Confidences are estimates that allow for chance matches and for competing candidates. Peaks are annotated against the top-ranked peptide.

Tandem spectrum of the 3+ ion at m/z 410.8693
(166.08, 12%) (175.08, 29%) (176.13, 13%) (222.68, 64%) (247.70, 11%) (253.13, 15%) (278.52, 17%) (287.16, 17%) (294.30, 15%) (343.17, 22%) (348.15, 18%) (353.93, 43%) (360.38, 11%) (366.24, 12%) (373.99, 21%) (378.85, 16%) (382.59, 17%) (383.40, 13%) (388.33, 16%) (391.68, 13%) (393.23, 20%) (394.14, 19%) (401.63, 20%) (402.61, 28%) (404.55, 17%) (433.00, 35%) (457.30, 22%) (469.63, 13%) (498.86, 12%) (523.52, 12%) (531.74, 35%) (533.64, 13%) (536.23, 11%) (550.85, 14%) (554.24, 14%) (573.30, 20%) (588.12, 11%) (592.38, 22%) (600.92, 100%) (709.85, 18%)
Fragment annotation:
ion	m/z
y1+ +R	175.08
y3+ +RG	388.33
y6+ +GAG	573.30
y6++	287.16
Top candidate: EEEGRGGAGRGR, favoured; else RC[Carbamidomethyl]GGRGEPGAGR at M+1, outside chance
More than one peptide fits the precursor and some of the fragments.

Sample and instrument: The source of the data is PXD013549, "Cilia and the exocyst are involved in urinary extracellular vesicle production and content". Biological source: Canis lupus familiaris. For digestion, trypsin was used. Data acquired on LTQ Orbitrap Elite. Fragment m/z values are accurate only to about 0.5.